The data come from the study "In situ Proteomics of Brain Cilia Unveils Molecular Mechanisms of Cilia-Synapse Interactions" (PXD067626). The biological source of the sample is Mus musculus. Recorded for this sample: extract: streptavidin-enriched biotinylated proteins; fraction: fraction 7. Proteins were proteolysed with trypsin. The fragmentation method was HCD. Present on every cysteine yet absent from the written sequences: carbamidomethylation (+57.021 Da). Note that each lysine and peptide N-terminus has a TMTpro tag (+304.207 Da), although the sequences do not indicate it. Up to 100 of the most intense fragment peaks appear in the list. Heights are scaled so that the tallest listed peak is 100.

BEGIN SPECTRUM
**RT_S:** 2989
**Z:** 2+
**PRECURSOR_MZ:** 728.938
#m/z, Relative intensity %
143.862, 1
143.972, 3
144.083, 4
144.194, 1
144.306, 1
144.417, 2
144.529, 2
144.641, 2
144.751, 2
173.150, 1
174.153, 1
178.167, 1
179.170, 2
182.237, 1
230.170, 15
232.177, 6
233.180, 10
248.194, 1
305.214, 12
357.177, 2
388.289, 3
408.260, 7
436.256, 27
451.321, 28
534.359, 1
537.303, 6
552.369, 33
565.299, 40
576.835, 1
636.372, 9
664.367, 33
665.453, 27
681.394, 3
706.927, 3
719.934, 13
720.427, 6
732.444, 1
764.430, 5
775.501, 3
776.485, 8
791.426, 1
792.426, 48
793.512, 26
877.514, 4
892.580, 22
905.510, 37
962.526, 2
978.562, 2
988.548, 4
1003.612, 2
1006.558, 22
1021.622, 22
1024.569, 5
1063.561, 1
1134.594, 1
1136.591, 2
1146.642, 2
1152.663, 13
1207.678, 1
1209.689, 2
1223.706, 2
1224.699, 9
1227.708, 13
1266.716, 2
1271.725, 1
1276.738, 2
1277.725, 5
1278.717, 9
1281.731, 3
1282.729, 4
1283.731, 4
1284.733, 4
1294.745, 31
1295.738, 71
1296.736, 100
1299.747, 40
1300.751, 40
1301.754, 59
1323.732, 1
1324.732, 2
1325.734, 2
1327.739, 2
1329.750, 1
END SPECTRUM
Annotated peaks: 305.214 -> cleaved tag, 357.177 -> EVQ internal, 408.260 -> a1, 436.256 -> b1, 451.321 -> y1, 534.359 -> y2-18, 537.303 -> a2, 552.369 -> y2, 565.299 -> b2, 636.372 -> a3, 664.367 -> b3, 665.453 -> y3, 719.934 -> precursor-18^2, 720.427 -> precursor-17^2, 764.430 -> a4, 775.501 -> y4-18, 776.485 -> y4-17, 792.426 -> b4, 793.512 -> y4, 877.514 -> a5, 892.580 -> y5, 905.510 -> b5, 978.562 -> a6, 988.548 -> b6-18, 1003.612 -> y6-18, 1006.558 -> b6, 1021.622 -> y6
Top hit: MEVQLTK
Posterior probability: 99%
Formula: C52[13C]14H115N11[15N]4O18S
Calculated mass: 1455.8616 Da
Cleavages seen: 6 of 6
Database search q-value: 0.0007
Source protein: Intermembrane lipid transfer protein VPS13C (Vps13c, Q8BX70)
Position in protein: 1290-1296
Species: Mus musculus
Measured neutral mass: 1455.861 Da